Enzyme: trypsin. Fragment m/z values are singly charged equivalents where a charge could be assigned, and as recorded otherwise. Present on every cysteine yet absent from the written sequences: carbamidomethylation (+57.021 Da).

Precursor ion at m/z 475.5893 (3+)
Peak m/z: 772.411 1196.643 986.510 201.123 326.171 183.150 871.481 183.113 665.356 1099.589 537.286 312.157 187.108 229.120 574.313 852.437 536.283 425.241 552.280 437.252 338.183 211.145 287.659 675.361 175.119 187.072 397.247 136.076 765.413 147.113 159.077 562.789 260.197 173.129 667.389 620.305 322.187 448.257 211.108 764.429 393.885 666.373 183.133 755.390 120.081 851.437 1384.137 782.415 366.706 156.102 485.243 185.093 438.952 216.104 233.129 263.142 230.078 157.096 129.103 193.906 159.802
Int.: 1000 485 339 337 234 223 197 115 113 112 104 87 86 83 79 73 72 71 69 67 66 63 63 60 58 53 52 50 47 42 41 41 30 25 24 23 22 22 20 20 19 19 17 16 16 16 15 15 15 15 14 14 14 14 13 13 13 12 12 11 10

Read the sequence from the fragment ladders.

With a charge of 3+, the precursor at m/z 475.5893 amounts to 1423.746 Da as a neutral molecule.

From a start of water plus a proton (19.018), the y ions read from the C-terminal end:
y1 175.119: +156.101 = R
y2 338.183: +163.064 = Y
y3 437.252: +99.069 = V
y4 574.313: +137.061 = H
y5 675.361: +101.048 = T
y6 772.411: +97.050 = P
y7 871.481: +99.070 = V
y8 986.510: +115.029 = D
y9 1099.589: +113.079 = L/I
y10 1196.643: +97.054 = P
End of the y ladder to MH+: 228.11 = a mass that would fit D + L/I, or E + V, or M + P

b fragments, read from the N-terminus, starting with one proton (1.007):
b2 229.120: +228.113 = a mass that would fit D + L/I, or E + V, or M + P
b3 326.171: +97.051 = P

Together the steps give [228.113]PLDVPTHVYR, with each open stretch written as its mass. Any L could be I.

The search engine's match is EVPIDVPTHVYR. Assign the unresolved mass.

228.113: EV, 228.111 by calculation
The peptide's calculated mass is 1423.746 Da.

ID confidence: confident, 99%
Labelled peaks: {"175.119": "y1", "338.183": "y2", "437.252": "y3", "574.313": "y4", "287.659": "y4^2+", "675.361": "y5", "772.411": "y6", "871.481": "y7", "986.510": "y8", "1099.589": "y9", "1196.643": "y10", "229.120": "b2", "326.171": "b3", "755.390": "y6-NH3", "485.243": "y8-NH3^2+", "211.108": "b2-H2O", "201.123": "a2", "183.150": "int PI-CO", "211.145": "int PI", "263.142": "int VY", "312.157": "int DVP", "425.241": "int VPID", "136.076": "immonium Y"}